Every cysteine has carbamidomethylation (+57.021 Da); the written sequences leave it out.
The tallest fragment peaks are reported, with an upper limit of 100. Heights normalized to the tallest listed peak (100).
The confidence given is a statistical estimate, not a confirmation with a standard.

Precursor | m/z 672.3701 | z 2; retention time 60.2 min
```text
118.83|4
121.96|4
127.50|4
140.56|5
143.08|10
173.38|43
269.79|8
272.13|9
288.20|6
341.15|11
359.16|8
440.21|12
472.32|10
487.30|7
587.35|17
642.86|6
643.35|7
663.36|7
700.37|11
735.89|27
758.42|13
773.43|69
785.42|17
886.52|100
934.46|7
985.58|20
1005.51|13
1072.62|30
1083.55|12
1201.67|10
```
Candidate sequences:
1. AAQ[+0.9840]SVLWDLALR | 0.99
Mods: deamidation on Q3
Formula: C61H98N16O18
Precursor mass error: +0.9 ppm
Protein: Trigger factor (tig, A0A0D8FY46)
Residues: 352-363
Protein's organism: Ferrimicrobium acidiphilum
Precursor neutral mass: 1342.726 Da
Assigned peaks: 886.52 -> y7, 773.43 -> y6, 1072.62 -> y9, 985.58 -> y8, 587.35 -> y5, 440.21 -> b5-H2O, 341.15 -> b4-H2O, 1201.67 -> y10, 472.32 -> y4, 143.08 -> b2, 272.13 -> b3, 359.16 -> b4, 663.36 -> precursor-H2O^2, 288.20 -> y2

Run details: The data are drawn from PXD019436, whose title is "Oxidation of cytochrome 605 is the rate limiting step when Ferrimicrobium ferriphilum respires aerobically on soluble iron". Organism of origin: Ferrimicrobium acidiphilum DSM 19497. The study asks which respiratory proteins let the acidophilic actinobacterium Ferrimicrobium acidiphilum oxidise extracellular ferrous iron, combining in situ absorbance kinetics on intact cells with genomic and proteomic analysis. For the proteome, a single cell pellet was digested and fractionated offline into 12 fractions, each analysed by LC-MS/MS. The sample: strain: DSM 19497; material: cells. Protease used: trypsin. Instrument used: Orbitrap Fusion. Fragmentation used: HCD.